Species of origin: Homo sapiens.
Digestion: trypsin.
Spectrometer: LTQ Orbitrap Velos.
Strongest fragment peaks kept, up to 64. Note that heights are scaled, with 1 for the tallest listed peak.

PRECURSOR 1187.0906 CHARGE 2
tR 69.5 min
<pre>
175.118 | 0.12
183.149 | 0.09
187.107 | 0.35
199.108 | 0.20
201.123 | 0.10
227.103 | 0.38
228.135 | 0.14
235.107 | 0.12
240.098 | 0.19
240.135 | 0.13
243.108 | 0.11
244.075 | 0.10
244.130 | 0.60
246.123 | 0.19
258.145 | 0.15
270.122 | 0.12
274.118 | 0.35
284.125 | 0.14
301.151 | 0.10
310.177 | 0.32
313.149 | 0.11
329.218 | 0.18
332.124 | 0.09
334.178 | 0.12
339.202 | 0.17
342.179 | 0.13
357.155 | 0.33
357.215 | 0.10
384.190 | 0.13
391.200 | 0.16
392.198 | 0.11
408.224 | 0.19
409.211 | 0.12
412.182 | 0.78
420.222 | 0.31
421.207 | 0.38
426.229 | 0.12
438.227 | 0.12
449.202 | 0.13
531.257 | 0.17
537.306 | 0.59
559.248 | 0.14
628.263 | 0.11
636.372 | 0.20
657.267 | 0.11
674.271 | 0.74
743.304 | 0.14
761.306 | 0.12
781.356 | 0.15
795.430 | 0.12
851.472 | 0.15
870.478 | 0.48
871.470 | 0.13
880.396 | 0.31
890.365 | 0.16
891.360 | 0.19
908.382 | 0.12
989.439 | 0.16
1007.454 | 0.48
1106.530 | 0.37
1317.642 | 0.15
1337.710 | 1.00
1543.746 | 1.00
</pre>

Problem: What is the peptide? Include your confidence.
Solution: SVGLSWTVPEGQFDSFVVQYK 99%

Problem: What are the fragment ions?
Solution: b2 at 187.107, GLS-H2O internal at 240.135, b3 at 244.130, GLS internal at 258.145, PEG internal at 284.125, y2 at 310.177, a4 at 329.218, SFV internal at 334.178, b4-H2O at 339.202, b4 at 357.215, VQY internal at 391.200, PEGQ internal at 412.182, y3-H2O at 420.222, y3-NH3 at 421.207, DSFV internal at 449.202, y4 at 537.306, y5 at 636.372, y7 at 870.478, y11 at 1317.642, y13 at 1543.746

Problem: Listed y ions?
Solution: y2, y4, y5, y7, y11 and y13.

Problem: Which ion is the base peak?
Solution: It is y13 at m/z 1543.746: the last 13 residues (PEGQFDSFVVQYK), charge 1+.